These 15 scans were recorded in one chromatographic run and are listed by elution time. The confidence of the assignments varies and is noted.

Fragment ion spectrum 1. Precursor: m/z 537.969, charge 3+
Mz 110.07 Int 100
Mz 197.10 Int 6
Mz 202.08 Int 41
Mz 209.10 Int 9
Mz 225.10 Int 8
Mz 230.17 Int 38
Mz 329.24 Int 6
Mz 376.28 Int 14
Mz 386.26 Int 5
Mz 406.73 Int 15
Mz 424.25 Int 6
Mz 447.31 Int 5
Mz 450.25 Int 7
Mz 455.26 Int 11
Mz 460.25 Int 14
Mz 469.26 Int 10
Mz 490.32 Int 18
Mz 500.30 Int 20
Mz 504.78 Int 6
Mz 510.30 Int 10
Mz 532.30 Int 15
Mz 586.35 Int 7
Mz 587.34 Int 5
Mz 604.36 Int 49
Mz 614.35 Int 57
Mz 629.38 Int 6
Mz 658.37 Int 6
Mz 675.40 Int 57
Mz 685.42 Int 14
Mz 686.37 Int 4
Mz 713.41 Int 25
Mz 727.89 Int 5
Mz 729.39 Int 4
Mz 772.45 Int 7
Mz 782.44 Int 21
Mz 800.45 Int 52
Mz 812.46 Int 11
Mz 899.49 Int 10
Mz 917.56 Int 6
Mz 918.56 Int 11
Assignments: 376.28 y1; 490.32 y2; 604.36 y3; 675.40 y4; 812.46 y5; 406.73 y5++; 899.49 y6; 450.25 y6++; 329.24 b1; 386.26 b2; 500.30 b3; 614.35 b4; 713.41 b5; 800.45 b6; 469.26 b7++; 504.78 b8++; 586.35 y3-H2O; 587.34 y3-NH3; 658.37 y4-NH3; 782.44 b6-H2O; 460.25 b7-H2O++; 685.42 a5; 772.45 a6; 532.30 p-NH3+++; 197.10 SH-CO internal; 209.10 HA internal; 225.10 SH internal; 110.07 immonium H; 230.17 cleaved tag
Best match: (tmt)-VGNNVSHANNK(tmt) (0.99)
Chemical formula: C62[13C]8H116N20[15N]2O21
Source protein: Large ribosomal subunit protein bL28 (rpmB, A0A1Z3W4J5)

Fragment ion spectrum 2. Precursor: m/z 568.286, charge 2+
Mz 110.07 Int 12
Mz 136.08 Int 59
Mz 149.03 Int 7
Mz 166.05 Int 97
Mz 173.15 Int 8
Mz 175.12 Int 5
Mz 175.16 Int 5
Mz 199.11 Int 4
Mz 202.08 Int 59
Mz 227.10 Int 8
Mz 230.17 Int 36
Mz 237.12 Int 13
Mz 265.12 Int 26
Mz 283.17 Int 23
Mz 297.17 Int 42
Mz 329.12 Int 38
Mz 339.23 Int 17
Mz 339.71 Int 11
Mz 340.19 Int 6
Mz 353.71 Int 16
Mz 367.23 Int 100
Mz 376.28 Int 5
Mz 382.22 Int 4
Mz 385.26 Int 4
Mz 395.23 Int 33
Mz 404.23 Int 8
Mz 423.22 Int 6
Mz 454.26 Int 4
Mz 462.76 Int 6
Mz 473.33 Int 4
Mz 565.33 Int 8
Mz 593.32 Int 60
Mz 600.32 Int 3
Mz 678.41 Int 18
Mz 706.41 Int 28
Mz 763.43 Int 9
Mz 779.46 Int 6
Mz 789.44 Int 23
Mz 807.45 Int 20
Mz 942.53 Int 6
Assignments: 166.05 y1; 329.12 y2; 367.23 b1; 593.32 b3; 706.41 b4; 353.71 b4++; 807.45 b5; 404.23 b5++; 265.12 y2-CH4SO; 789.44 b5-H2O; 395.23 b5-H2O++; 339.23 a1; 565.33 a3; 678.41 a4; 779.46 a5; 199.11 PE-CO internal; 227.10 PE internal; 340.19 PEI internal; 110.07 immonium H; 136.08 immonium Y; 230.17 cleaved tag
Best match: (tmt)-HPEITYM(ox) (0.99)
Chemical formula: C48[13C]4H79N10[15N]O15S
Source protein: Efflux RND transporter permease subunit (EU348_05800, A0A411DK41)

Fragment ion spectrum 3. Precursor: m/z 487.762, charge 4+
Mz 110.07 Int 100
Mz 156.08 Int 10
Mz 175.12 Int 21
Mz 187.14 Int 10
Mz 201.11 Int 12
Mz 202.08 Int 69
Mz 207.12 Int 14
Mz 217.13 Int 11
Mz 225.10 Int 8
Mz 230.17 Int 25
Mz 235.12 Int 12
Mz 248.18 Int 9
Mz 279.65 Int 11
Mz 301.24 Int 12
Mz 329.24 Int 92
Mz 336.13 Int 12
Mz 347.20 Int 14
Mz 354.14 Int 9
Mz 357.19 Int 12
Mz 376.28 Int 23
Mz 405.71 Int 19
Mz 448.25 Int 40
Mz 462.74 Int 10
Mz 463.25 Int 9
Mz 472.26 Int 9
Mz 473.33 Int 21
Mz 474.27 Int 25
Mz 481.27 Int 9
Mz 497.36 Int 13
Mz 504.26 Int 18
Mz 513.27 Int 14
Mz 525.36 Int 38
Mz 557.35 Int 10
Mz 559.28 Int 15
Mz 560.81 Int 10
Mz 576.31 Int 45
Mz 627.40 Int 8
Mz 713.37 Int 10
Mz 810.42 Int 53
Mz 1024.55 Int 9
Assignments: 175.12 y1; 347.20 y3; 448.25 y4; 576.31 y5; 713.37 y6; 357.19 y6++; 810.42 y7; 405.71 y7++; 1024.55 y9; 329.24 b1; 525.36 b3; 462.74 b6++; 513.27 b7++; 559.28 y5-NH3; 279.65 y5-H2O++; 504.26 b7-H2O++; 560.81 b8-H2O++; 301.24 a1; 497.36 a3; 207.12 PH-CO internal; 235.12 PH internal; 336.13 N(deam)HT-H2O internal; 354.14 N(deam)HT internal; 110.07 immonium H; 230.17 cleaved tag
Best match: (tmt)-VPVM(ox)N(deam)HTIPHQTTAR (0.95)
Chemical formula: C81[13C]4H139N24[15N]O25S

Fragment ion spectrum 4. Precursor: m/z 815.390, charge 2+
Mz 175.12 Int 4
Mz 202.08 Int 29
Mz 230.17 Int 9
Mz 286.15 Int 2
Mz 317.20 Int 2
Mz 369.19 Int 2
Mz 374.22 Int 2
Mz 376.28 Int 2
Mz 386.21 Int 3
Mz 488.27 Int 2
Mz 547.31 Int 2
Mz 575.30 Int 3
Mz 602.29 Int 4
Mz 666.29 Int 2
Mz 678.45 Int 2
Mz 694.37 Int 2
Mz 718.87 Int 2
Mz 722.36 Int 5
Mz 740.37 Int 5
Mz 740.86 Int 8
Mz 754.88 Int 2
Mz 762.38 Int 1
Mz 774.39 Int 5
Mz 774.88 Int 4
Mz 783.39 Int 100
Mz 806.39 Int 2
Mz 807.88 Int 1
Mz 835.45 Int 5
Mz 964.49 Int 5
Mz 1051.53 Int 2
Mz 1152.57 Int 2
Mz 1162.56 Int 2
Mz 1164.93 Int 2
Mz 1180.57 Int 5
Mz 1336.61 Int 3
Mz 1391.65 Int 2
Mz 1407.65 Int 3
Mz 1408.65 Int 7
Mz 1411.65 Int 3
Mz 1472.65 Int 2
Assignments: 175.12 y1; 666.29 y5; 317.20 b1; 374.22 b2; 488.27 b3; 575.30 b4; 722.36 b5; 835.45 b6; 964.49 b7; 1051.53 b8; 1180.57 b9; 286.15 y2-NH3; 386.21 y3-CH4SO; 602.29 y5-CH4SO; 1162.56 b9-H2O; 547.31 a4; 694.37 a5; 1152.57 a9; 783.39 p-CH4SO++; 806.39 p-H2O++; 230.17 cleaved tag
Best match: (tmt)-SGNSFLESEM(ox)QR (0.99)
Chemical formula: C64[13C]4H109N18[15N]O25S

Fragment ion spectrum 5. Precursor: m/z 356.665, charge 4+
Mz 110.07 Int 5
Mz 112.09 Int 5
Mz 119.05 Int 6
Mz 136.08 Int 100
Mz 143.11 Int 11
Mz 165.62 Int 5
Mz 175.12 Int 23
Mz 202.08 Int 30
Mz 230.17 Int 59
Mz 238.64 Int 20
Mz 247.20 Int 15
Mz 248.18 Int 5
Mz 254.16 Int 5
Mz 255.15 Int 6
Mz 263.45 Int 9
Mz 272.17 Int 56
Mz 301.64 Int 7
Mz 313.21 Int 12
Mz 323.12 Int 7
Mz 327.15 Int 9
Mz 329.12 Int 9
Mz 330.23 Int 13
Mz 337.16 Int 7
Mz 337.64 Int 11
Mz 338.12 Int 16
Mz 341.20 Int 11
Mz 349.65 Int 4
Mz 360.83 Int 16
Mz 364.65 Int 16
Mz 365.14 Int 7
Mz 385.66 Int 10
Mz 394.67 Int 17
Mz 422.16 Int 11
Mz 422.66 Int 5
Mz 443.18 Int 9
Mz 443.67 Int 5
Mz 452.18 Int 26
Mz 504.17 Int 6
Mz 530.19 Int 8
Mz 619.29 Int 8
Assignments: 175.12 y1; 272.17 y2; 338.12 y5++; 394.67 y6++; 452.18 y7++; 254.16 y2-H2O; 255.15 y2-NH3; 329.12 y5-H2O++; 385.66 y6-H2O++; 443.18 y7-H2O++; 443.67 y7-NH3++; 619.29 b3-NH3; 330.23 a1; 112.09 immonium R-NH3; 136.08 immonium Y; 230.17 cleaved tag
Best match: (tmt)-QYDLSYDPR with a calcium ion in place of two protons (+37.947 Da); the site is not settled (0.90)

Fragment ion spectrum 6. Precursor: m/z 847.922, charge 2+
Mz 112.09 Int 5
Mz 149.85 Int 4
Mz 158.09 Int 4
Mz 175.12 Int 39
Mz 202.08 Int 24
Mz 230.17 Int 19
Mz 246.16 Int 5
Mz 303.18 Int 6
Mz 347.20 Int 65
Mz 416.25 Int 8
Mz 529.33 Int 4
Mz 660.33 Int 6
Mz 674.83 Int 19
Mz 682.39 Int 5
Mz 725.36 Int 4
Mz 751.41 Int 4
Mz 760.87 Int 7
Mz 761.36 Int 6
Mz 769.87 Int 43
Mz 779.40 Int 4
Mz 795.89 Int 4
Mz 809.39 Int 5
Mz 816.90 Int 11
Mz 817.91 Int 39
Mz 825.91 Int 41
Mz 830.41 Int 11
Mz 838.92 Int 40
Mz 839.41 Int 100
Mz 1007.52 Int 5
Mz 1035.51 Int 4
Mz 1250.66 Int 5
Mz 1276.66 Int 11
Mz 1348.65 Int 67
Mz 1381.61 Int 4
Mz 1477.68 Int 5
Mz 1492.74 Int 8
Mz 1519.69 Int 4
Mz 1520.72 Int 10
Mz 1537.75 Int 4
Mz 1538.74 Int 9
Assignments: none
Best match: unidentified

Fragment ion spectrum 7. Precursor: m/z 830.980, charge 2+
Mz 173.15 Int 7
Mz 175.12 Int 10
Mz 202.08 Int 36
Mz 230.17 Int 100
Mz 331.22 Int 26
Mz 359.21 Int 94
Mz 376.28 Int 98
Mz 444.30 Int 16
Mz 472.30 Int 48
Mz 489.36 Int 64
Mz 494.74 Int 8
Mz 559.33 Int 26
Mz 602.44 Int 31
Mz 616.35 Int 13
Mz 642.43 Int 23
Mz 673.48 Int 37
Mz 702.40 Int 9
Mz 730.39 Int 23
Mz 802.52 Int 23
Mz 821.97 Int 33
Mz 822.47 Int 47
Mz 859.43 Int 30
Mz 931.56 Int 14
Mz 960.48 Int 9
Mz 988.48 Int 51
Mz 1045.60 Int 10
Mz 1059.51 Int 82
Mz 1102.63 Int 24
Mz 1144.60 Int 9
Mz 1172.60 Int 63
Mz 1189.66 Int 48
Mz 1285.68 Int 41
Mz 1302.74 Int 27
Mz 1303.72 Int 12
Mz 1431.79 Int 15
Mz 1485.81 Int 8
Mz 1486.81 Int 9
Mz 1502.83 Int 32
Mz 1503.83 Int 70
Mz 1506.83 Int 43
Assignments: none
Best match: none found

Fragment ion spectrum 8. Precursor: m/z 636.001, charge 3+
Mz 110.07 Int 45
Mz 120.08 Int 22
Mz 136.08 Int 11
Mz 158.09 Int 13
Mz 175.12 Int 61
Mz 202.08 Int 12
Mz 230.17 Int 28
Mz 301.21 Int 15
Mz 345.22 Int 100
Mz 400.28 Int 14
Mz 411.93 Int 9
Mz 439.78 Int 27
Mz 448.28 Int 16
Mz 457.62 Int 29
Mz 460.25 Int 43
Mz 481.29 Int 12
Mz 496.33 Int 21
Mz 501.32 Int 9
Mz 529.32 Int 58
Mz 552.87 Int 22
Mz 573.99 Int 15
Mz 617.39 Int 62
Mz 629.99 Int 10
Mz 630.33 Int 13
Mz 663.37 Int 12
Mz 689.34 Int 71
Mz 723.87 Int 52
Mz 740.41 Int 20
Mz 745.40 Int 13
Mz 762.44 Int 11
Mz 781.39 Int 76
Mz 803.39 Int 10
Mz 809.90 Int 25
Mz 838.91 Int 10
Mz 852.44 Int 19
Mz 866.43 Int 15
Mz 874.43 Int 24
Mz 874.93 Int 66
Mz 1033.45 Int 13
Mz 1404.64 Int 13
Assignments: 175.12 y1; 345.22 y3; 460.25 y4; 689.34 y12++; 803.39 y14++; 301.21 b1; 400.28 b2; 529.32 b3; 740.41 b5; 158.09 y1-NH3; 501.32 a3; 629.99 p-H2O+++; 630.33 p-NH3+++; 230.17 cleaved tag
Best match: (tmt)-AVEPNIQQLSDDGLR with a sodium ion in place of a proton (+21.982 Da); the site is not settled (0.90)
Source protein: Protein translocase subunit SecA (secA, A0A1Z3W5Y9)

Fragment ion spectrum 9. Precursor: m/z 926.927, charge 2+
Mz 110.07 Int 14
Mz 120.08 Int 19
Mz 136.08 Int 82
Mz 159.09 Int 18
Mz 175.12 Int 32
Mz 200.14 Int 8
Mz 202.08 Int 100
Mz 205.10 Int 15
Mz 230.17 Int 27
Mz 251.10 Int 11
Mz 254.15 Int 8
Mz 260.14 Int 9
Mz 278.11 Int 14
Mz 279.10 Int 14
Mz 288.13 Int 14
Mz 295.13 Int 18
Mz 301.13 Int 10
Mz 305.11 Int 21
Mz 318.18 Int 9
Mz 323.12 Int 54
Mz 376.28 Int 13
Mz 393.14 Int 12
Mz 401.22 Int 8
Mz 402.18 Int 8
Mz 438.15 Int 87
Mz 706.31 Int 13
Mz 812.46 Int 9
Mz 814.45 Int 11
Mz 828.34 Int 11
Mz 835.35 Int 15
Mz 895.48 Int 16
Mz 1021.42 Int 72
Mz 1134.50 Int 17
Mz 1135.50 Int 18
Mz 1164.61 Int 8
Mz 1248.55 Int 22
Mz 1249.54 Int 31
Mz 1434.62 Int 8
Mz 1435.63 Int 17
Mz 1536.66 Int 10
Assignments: 175.12 y1; 706.31 y6; 835.35 y7; 1021.42 y9; 1134.50 y10; 1248.55 y11; 1434.62 y12; 205.10 b2; 318.18 b3; 401.22 b4-H2O; 402.18 TWN internal; 120.08 immonium F; 159.09 immonium W; 1135.50 y10 iso1; 1249.54 y11 iso1
Best match: FGLTWNIGEETSNNDR (0.99)
Chemical formula: C79H117N23O29
Source protein: Type IX secretion system outer membrane channel protein PorV (porV, A0A411DIV8)

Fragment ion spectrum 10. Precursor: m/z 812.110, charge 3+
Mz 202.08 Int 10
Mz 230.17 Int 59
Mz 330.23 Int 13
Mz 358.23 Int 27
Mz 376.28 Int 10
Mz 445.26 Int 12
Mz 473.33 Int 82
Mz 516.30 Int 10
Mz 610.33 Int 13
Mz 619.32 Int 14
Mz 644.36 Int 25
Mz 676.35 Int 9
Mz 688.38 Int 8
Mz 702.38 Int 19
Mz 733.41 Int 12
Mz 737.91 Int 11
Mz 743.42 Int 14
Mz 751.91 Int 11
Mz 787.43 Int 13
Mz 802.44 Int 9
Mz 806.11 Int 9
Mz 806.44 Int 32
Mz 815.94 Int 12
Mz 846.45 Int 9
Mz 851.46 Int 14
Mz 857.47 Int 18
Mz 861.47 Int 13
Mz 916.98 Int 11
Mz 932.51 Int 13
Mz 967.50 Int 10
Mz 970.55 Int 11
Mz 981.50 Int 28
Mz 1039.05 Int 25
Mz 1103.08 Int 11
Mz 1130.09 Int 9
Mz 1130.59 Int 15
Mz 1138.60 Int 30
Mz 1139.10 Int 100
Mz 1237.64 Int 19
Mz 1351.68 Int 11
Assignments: none
Best match: no confident match

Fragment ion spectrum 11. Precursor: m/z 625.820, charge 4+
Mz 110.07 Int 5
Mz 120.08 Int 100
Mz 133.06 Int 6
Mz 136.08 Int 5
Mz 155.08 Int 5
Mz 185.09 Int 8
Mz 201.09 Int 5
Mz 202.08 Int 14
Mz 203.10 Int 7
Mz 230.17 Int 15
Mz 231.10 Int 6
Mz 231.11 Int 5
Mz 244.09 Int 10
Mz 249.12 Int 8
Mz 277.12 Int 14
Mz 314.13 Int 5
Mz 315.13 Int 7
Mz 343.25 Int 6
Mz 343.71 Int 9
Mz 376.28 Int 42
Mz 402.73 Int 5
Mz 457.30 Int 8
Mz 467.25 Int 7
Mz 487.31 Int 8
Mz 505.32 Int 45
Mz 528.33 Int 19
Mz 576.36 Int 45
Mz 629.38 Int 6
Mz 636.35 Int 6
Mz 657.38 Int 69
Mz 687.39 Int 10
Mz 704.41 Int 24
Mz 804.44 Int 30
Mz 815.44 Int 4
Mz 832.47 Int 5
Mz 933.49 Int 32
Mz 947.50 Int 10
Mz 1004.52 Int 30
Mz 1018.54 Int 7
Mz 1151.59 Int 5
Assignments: 376.28 y1; 505.32 y2; 576.36 y3; 704.41 y4; 832.47 y5; 947.50 y6; 1018.54 y7; 343.25 b1; 457.30 b2; 528.33 b3; 657.38 b4; 804.44 b5; 933.49 b6; 1004.52 b7; 1151.59 b8; 487.31 y2-H2O; 687.39 y4-NH3; 343.71 y4-H2O++; 815.44 y5-NH3; 629.38 a4; 185.09 TT-H2O internal; 201.09 AE internal; 203.10 TT internal; 231.10 TE internal; 231.11 FT-H2O internal; 244.09 N(deam)Q internal; 249.12 FT internal; 277.12 EF internal; 315.13 NAE internal; 120.08 immonium F; 230.17 cleaved tag
Best match: (tmt)-INAEFEAFTTEAN(deam)QQAEK(tmt) (0.98)
Chemical formula: C104[13C]8H172N24[15N]2O38

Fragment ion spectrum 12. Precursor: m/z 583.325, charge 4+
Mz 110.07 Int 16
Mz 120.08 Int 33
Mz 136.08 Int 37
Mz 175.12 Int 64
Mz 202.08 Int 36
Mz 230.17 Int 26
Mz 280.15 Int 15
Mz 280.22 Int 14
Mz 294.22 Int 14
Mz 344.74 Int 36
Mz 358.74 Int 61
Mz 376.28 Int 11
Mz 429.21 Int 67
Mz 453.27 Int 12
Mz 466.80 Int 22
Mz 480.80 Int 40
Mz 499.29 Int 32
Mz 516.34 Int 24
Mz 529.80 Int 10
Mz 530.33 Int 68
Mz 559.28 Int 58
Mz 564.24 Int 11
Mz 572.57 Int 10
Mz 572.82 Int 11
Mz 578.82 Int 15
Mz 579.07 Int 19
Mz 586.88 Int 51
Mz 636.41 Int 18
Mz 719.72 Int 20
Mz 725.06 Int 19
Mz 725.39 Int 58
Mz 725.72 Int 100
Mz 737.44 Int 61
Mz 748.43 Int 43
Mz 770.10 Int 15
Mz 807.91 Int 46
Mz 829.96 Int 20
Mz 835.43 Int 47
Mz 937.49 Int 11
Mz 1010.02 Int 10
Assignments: 175.12 y1; 559.28 y5; 280.15 y5++; 835.43 y7; 807.91 y14++; 294.22 b1++; 358.74 b2++; 480.80 b4++; 530.33 b5++; 586.88 b6++; 636.41 b7++; 748.43 b9++; 829.96 b10++; 578.82 p-H2O++++; 579.07 p-NH3++++; 120.08 immonium F; 136.08 immonium Y; 230.17 cleaved tag
Best match: (tmt)-K(tmt)EPFVIVSDYIPGTER, carrying a sodium ion in place of a proton (+21.982 Da) at an undetermined site (0.90)

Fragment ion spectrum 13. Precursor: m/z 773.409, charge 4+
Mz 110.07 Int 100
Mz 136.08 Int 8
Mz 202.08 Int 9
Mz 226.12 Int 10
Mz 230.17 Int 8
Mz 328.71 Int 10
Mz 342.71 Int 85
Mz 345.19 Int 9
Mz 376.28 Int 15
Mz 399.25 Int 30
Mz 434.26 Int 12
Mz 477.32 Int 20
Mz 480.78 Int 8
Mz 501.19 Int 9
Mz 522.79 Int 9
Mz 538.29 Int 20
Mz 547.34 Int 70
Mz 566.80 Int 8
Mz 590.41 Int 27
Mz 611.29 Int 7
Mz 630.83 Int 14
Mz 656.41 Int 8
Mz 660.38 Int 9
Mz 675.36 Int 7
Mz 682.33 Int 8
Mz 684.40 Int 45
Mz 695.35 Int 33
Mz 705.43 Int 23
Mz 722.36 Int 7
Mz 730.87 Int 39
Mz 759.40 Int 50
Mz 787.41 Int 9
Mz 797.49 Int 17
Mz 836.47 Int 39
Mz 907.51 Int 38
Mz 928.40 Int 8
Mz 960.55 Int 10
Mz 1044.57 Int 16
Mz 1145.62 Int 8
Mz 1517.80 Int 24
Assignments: 376.28 y1; 477.32 y2; 590.41 y3; 705.43 y4; 836.47 y5; 907.51 y6; 1044.57 y7; 522.79 y7++; 1145.62 y8; 675.36 y10++; 1517.80 y12; 759.40 y12++; 434.26 b2; 547.34 b3; 684.40 b4; 342.71 b4++; 797.49 b5; 399.25 b5++; 960.55 b6; 480.78 b6++; 538.29 b7++; 566.80 b8++; 630.83 b9++; 695.35 b10++; 730.87 b11++; 787.41 b12++; 722.36 b11-NH3++; 656.41 a4; 226.12 PAG internal; 611.29 PAGFTH internal; 110.07 immonium H; 136.08 immonium Y; 230.17 cleaved tag
Best match: (tmt)-GFLHLYN(deam)GQEAIPAGFTHAMDLTK(tmt) (0.99)
Chemical formula: C136[13C]8H218N32[15N]2O39S

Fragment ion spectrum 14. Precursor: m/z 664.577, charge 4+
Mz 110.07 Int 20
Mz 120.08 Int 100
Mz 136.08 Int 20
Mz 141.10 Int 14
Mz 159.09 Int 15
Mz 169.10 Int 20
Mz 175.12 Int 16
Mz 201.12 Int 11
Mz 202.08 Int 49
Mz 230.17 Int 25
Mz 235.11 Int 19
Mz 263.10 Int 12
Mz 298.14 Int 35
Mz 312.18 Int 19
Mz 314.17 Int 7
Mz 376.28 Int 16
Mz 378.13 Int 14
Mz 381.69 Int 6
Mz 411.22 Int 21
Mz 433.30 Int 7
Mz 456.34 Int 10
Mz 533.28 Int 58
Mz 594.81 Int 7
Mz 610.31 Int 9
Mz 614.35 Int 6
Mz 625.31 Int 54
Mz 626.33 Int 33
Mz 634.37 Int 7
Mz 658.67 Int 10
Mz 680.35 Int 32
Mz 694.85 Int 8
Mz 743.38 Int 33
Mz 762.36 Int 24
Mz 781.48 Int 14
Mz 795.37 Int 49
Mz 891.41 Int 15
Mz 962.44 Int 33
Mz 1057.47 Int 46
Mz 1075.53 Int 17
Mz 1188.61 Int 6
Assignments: 175.12 y1; 312.18 y2; 625.31 y5; 762.36 y6; 381.69 y6++; 891.41 y7; 962.44 y8; 1075.53 y9; 1188.61 y10; 594.81 y10++; 694.85 y12++; 743.38 y13++; 533.28 b3; 680.35 b4; 795.37 b5; 1057.47 b7; 141.10 PA-CO internal; 169.10 PA internal; 235.11 DF-CO internal; 263.10 DF internal; 298.14 PAE internal; 314.17 AEL internal; 378.13 DFN(deam) internal; 411.22 LPAE internal; 110.07 immonium H; 120.08 immonium F; 230.17 cleaved tag
Best match: (tmt)-TSDFN(deam)FDLPAELLAEHPSEHR (0.99)
Chemical formula: C115[13C]4H176N29[15N]O39

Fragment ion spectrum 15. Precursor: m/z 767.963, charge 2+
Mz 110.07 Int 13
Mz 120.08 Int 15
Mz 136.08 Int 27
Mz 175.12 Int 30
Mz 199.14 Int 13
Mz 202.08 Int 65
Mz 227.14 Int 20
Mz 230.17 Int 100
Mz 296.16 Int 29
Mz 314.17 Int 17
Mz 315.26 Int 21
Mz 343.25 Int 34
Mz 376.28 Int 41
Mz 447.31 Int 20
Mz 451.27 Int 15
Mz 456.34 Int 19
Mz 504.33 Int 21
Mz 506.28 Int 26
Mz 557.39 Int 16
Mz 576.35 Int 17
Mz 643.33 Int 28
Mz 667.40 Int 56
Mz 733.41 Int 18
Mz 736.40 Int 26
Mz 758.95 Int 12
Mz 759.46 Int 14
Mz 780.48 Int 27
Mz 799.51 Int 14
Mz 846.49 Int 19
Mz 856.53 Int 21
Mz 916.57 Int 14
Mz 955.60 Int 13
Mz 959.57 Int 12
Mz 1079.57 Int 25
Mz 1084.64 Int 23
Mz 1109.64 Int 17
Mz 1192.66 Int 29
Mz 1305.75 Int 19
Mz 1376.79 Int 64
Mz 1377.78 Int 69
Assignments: 175.12 y1; 451.27 y3; 736.40 y6; 1079.57 y9; 1192.66 y10; 343.25 b1; 456.34 b2; 557.39 b3; 799.51 b5; 856.53 b6; 955.60 b7; 1084.64 b8; 315.26 a1; 758.95 p-H2O++; 136.08 immonium Y; 230.17 cleaved tag; 759.46 p-H2O++ iso1
Best match: (tmt)-LLTIEGVEYLR (0.90)
Chemical formula: C68[13C]4H120N15[15N]O20
Source protein: UDP-N-acetylglucosamine 1-carboxyvinyltransferase (murA, A0A1Z3W4A5)

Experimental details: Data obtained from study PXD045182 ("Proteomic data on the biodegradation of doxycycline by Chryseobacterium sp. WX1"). In terms of species, the sample is from Chryseobacterium sp. P567. Sample details: strain: WX1; material: cells; time: 24 h; medium: doxycycline degradation medium. The sample was digested using trypsin. The spectra come from Orbitrap Exploris 480, and fragmentation was by HCD.